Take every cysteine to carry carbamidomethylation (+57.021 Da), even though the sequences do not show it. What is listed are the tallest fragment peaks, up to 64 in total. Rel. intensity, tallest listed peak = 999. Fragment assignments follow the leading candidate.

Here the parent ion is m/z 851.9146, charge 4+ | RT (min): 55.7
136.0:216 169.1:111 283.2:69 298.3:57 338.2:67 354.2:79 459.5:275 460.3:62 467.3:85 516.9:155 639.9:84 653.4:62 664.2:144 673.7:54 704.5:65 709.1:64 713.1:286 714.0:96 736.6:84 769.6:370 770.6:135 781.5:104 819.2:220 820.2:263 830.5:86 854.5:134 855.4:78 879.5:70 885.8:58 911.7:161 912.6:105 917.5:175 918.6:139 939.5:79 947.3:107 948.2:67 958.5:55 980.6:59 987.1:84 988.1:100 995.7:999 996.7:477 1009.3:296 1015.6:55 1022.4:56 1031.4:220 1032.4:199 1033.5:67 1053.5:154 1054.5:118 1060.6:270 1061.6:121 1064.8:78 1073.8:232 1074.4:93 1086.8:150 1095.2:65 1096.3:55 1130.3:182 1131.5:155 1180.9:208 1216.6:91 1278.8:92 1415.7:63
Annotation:
704.5  y6
917.5  y8 +GR
459.5  y8^2+
516.9  y9^2+ +N(+0.98)
713.1  y13^2+
769.6  y14^2+ +L
819.2  y15^2+ +V
854.5  y16^2+ +A
911.7  y17^2+ +N
947.3  y18^2+ +A
995.7  y19^2+ +P
1031.4  y20^2+ +A
1095.2  y21^2+ +Q
338.2  b3 +SHL
467.3  b4 +E
653.4  b5 +W
781.5  b6 +Q
939.5  b8 +AS
1053.5  b10 +GG
1216.6  b11 +Y
1415.7  b13 +QA
1015.6  y9-NH3
664.2  y19^3+ or b12-H2O^2+
136.0  immonium Y
1054.5  b10 13C
Interpretation: SHLEWQASGGYQAPANAVLGGYDN(+0.98)GRPVYVAR - secure
Chemical formula: C151H222N44O47; Error: -1.2 ppm; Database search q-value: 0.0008; Source protein: Uncharacterized protein (A0A913Y0X3); Position in protein: 105-136; Protein's organism: Exaiptasia diaphana; Neutral mass: 3403.629 Da

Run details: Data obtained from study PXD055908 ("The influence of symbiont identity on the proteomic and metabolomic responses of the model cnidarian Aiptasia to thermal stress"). Taxonomy: Exaiptasia diaphana. Conditions of this sample: material: host tissue fraction (symbionts removed). The proteins underwent trypsin digestion. Run on Orbitrap Fusion Lumos, fragmented with HCD. Low-resolution MS/MS; allow 0.5 m/z on fragment masses.